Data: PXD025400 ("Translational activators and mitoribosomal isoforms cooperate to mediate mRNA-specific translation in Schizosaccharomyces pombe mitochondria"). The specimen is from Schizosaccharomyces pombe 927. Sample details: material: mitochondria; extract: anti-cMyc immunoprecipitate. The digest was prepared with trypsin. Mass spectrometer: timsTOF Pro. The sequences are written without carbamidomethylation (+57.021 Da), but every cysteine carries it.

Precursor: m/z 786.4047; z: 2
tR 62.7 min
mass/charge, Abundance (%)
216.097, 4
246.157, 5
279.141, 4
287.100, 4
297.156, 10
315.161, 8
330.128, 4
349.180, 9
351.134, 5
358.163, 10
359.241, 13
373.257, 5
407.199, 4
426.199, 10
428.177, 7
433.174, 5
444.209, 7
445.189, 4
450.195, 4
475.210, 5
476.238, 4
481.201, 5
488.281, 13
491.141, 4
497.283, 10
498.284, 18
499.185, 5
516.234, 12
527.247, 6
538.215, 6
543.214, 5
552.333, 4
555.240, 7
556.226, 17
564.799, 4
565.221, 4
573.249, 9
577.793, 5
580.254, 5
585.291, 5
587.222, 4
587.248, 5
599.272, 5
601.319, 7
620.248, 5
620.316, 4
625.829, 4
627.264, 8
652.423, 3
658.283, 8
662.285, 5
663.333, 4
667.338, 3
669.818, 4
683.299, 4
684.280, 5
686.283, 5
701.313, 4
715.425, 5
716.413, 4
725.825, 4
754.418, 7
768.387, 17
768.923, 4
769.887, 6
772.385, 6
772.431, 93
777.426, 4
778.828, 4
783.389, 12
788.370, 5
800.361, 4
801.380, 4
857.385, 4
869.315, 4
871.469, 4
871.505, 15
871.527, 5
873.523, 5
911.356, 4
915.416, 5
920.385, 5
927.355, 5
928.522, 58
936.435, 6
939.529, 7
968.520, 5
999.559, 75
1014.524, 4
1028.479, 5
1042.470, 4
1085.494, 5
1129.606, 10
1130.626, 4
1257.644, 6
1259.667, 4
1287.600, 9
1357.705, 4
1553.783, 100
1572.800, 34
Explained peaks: 246.157: y2 +AR; 359.241: y3 +L; 488.281: y4 +E; 772.431: y7 +GNL; 871.505: y8 +V; 928.522: y9 +G; 999.559: y10 +A; 564.799: y11(2+) +E; 1257.644: y12 +E; 216.097: b2 +QS; 315.161: b3 +V; 444.209: b4 +E; 573.249: b5 +E; 701.313: b7 +AG; 857.385: b9 +VG; 754.418: y7-H2O; 620.316: y12-H2O(2+); 297.156: b3-H2O; 426.199: b4-H2O; 555.240: b5-H2O; 556.226: b5-NH3; 627.264: b6-NH3; 683.299: b7-H2O; 684.280: b7-NH3; 330.128: int. EEA; 358.163: int. VEE
Call: QSVEEAGVGNLELAR - 0.99
Mods: none
Elemental formula: C65H110N20O25
Bonds covered: 11 of 14
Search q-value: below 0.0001
Precursor neutral mass: 1570.795 Da
Order taken from the database: Q1-S2, N10-L11, A14-R15